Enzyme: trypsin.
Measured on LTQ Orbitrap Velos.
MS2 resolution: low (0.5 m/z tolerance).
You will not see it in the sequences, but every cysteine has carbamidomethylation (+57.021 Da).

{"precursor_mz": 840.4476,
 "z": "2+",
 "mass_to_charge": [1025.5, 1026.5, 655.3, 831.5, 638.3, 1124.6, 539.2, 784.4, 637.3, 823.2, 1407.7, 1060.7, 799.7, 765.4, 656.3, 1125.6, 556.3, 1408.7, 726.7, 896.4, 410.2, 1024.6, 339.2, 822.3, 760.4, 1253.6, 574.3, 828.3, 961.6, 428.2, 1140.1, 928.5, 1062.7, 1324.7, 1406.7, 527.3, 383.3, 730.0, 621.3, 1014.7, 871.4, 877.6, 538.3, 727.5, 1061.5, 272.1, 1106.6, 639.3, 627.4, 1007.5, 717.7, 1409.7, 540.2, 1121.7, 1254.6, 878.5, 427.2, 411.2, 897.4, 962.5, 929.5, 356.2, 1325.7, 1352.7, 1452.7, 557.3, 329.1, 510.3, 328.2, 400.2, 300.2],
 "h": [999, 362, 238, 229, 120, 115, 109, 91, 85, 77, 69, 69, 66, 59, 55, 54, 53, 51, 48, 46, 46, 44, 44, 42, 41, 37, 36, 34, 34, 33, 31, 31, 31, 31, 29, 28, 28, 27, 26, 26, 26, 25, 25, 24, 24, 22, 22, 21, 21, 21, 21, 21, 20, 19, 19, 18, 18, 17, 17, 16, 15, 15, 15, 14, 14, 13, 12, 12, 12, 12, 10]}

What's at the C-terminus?
R, arginine.

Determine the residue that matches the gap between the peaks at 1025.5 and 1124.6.
The spacing comes out at 99.1. That corresponds to valine (V), residue mass 99.1.

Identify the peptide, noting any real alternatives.
#1 QVQAEVPGSPIFVM(ox)R(+6), probability 0.99

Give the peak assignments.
{"y9": 1025.5, "y9 13C": 1026.5, "b6": 655.3, "precursor-H2O++": 831.5, "b6-NH3": 638.3, "y10": 1124.6, "b5-NH3": 539.2, "y6": 784.4, "b6-H2O": 637.3, "b6 13C": 656.3, "y10 13C": 1125.6, "b9": 896.4, "b3-NH3": 339.2, "y4": 574.3, "y8": 928.5, "y7": 871.4, "b5-H2O": 538.3, "b6-NH3 13C": 639.3, "y9-H2O": 1007.5, "b5-NH3 13C": 540.2, "b9 13C": 897.4, "y8 13C": 929.5, "b3": 356.2, "b13": 1352.7}

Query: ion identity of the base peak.
m/z 1025.5 is assigned as y9, that is, the last 9 residues (PGSPIFVMR), charge 1+.

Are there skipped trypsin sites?
None present.

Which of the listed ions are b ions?
b3, b6, b9 and b13.

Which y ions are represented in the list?
y4, y6, y7, y8, y9 and y10.